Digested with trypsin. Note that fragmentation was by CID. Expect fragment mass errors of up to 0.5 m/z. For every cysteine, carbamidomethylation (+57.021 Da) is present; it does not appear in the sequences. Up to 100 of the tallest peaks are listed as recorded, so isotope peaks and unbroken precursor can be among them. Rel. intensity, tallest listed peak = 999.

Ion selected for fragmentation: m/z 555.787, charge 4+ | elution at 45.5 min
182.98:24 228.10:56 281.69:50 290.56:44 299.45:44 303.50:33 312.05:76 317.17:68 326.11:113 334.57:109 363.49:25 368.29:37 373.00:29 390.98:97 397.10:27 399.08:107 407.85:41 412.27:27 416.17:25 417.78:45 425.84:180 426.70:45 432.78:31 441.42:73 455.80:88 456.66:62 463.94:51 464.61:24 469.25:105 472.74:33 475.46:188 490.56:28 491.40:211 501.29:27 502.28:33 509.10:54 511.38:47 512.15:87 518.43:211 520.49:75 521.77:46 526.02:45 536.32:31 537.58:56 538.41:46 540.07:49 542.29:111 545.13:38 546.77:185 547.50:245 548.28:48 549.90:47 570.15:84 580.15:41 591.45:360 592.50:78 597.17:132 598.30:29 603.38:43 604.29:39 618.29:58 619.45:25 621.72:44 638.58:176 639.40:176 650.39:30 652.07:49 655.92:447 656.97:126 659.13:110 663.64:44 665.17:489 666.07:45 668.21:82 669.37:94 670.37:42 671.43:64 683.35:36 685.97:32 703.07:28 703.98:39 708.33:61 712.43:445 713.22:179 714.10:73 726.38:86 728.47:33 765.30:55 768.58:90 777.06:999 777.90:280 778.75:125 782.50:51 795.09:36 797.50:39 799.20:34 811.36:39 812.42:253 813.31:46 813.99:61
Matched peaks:
* 425.84 = y7^2+
* 491.40 = y8^2+ +M
* 591.45 = y10^2+ +SL
* 655.92 = y11^2+ +E
* 712.43 = y12^2+ +L
* 475.46 = y12^3+
* 777.06 = y13^2+ +E
* 518.43 = y13^3+
* 812.42 = y14^2+ +A
* 665.17 = y18^3+
* 228.10 = b2 +VK
* 412.27 = b4 +PS
* 597.17 = b6 +NA
* 668.21 = b7 +A
* 797.50 = b8 +E
* 455.80 = b9^2+ +L
* 598.30 = b6 isotope
Rank 1: VKPSNAAELESLMGPEEYKK 99%
PTMs: none | Formula: C97H158N24O33S | Calculated mass: 2219.1144 Da | Share of listed intensity explained: 44% | Backbone bonds with an ion: 9 of 19 | Precursor neutral mass: 2219.119 Da | Order not shown by the fragments: V1-K2, P3-S4, N5-A6, S11-L12, G14-K20